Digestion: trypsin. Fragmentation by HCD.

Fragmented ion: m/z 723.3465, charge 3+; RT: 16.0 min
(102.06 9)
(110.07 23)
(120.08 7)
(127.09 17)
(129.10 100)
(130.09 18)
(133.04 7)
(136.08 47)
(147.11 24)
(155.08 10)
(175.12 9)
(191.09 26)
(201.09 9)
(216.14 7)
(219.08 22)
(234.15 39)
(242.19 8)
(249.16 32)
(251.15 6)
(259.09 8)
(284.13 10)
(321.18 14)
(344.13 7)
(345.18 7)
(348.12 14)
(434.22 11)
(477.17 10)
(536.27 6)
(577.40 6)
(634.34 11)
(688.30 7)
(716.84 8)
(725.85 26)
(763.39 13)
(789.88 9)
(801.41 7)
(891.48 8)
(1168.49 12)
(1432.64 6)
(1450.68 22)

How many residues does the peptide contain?
The peptide is 19 residues long.

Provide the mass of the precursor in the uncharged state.
2167.018 Da = 3 × (m/z − 1.00728).

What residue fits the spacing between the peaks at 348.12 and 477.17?
Observed 129.05, residue mass 129.04, matched to glutamate (E).

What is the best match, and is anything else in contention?
M[Oxidation]AEELKPMDTDKESIAESK
Confidence in the match: 0.99
Not ruled out: none close

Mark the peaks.
102.06 immonium E, 129.10 y1-H2O, 130.09 y1-NH3, 147.11 y1, 155.08 b2-CH4SO, 191.09 a2, 201.09 int. AE, 216.14 y2-H2O, 219.08 b2, 234.15 y2, 242.19 int. LK, 259.09 int. EE, 284.13 b3-CH4SO, 344.13 int. PMD, 345.18 y3-H2O, 348.12 b3, 434.22 y4, 477.17 b4, 634.34 y6, 688.30 int. PMDTDK, 716.84 y13-H2O++, 725.85 y13++, 763.39 y7, 789.88 y14++, 891.48 y8, 1450.68 y13

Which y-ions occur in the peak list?
y1, y2, y4, y6, y7, y8, y13 and y14.

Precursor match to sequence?
The error is +7.0 ppm, given a calculated m/z of 723.3414.

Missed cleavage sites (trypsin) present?
The enzyme failed to cut after K12, giving a count of 1.